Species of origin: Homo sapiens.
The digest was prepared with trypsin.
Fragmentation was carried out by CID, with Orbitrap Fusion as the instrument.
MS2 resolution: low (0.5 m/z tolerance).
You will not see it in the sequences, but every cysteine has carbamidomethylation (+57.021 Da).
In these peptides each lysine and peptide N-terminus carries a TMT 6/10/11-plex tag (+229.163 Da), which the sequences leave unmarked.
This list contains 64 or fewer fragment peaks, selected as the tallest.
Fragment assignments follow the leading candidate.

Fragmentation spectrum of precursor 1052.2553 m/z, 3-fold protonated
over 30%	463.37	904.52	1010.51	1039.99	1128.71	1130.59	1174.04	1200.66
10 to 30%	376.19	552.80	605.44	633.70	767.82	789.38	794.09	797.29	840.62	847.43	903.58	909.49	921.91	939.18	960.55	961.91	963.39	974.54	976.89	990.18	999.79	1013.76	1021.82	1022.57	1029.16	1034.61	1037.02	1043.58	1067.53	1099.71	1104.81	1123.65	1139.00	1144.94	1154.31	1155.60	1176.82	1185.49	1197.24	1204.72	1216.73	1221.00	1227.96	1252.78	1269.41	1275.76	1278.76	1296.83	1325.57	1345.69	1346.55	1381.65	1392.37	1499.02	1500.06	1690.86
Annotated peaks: 376.19: y1 +K; 463.37: y2 +S; 909.49: y6; 1275.76: y18^2; 1325.57: y19^2 +V; 605.44: b3 +YLV; 847.43: b5 +EL; 904.52: b6 +G; 1010.51: b13^2; 1067.53: b14^2 +L; 1123.65: b15^2 +L; 1174.04: b16^2 +T
Proposed peptides: {"YLVELGCIKPLCDLLTVMDSK": "confident"}
Elemental formula: C133[13C]12H243N28[15N]3O39S3 | Monoisotopic mass: 3153.7460 Da | Mass error: -0.6 ppm | Explained intensity: 25% | Cleavages seen: 10 of 20 | From protein: Importin subunit alpha-5 (KPNA1, P52294) | Protein's organism: Homo sapiens